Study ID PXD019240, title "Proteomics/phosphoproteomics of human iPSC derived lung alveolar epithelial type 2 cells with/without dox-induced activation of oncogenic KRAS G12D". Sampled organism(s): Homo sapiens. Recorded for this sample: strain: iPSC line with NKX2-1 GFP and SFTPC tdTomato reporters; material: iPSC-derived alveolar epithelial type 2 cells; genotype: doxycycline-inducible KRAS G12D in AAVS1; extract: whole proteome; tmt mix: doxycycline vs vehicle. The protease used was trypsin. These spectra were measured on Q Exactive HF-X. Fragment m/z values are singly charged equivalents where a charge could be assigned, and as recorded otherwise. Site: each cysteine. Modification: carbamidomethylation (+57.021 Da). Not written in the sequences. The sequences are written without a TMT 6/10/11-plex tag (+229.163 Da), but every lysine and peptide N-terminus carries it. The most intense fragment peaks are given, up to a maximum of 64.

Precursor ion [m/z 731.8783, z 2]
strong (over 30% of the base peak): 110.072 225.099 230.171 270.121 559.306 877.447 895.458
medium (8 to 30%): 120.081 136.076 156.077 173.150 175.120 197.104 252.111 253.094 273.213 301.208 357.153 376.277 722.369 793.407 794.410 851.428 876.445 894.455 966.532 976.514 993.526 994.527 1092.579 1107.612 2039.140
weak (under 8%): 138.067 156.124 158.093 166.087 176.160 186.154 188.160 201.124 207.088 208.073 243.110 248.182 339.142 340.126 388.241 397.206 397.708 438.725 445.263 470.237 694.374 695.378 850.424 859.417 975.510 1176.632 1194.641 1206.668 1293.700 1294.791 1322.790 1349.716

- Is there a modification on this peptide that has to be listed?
  No modifications to list.

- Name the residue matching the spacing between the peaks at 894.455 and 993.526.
  For a gap of 99.071, the match is valine (V), with residue mass 99.068.

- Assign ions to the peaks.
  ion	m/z
y2 +HN	270.121
y3 +S	357.153
y4 +I	470.237
b1 +A	301.208
b2 +S	388.241
b3 +G	445.263
b4 +N	559.306
b5 +Y	722.369
b6 +A	793.407
b7 +T	894.455
b8 +V	993.526
y2-H2O	252.111
y2-NH3	253.094
y3-H2O	339.142
y3-NH3	340.126
b7-H2O	876.445
b8-H2O	975.510
a1	273.213
a5	694.374
SH-CO internal	197.104
TV internal	201.124
SH-H2O internal	207.088
SH internal	225.099
imm. H	110.072
imm. Y	136.076
intact tag	230.171

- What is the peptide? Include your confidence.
  ASGNYATVISHN
Estimated probability: 0.99
Not ruled out: none

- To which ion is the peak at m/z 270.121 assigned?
  The m/z 270.121 peak is y2, meaning the last 2 residues (HN), charge 1+.

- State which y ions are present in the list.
  y2, y3 and y4.

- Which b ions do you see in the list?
  b1, b2, b3, b4, b5, b6, b7 and b8.

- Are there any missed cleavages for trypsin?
  There are none.